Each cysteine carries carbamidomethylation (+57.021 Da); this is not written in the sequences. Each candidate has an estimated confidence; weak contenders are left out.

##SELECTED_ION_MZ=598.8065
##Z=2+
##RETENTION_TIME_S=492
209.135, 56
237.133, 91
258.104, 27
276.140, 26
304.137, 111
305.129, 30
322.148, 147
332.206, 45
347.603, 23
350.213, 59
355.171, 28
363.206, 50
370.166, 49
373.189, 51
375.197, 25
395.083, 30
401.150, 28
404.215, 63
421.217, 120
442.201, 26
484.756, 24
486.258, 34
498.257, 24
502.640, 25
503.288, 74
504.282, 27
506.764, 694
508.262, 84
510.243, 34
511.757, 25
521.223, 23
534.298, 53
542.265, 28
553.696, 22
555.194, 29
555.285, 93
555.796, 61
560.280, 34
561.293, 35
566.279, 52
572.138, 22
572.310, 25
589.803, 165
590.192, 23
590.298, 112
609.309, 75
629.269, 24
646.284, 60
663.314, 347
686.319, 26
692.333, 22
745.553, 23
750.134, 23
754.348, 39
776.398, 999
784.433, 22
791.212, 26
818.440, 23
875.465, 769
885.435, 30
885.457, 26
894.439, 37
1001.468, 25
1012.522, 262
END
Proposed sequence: SPHVLCVTQR (prob. 0.99)
Elemental formula: C50H85N17O15S; Calculated monoisotopic mass: 1195.6132 Da; Error: -12.3 ppm; Intensity explained: 77%; Bond coverage: 9 of 9; Order taken from the database: none
Fragment assignments: 404.215 -> y3 | 503.288 -> y4 | 663.314 -> y5 | 776.398 -> y6 | 875.465 -> y7 | 1012.522 -> y8 | 506.764 -> y8²⁺ | 555.285 -> y9²⁺ | 322.148 -> b3 | 421.217 -> b4 | 534.298 -> b5 | 894.439 -> b8 | 511.757 -> b9²⁺ | 486.258 -> y4-NH3 | 646.284 -> y5-NH3 | 498.257 -> y8-NH3²⁺ | 304.137 -> b3-H2O | 589.803 -> parent-H2O²⁺ | 590.298 -> parent-NH3²⁺ | 209.135 -> internal HV-CO | 237.133 -> internal HV | 350.213 -> internal HVL | 510.243 -> internal HVLC

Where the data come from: Conditions of this sample: organism: Macaca fascicularis; material: sperm. Proteins were proteolysed with trypsin. Mass spectrometer used: timsTOF Pro.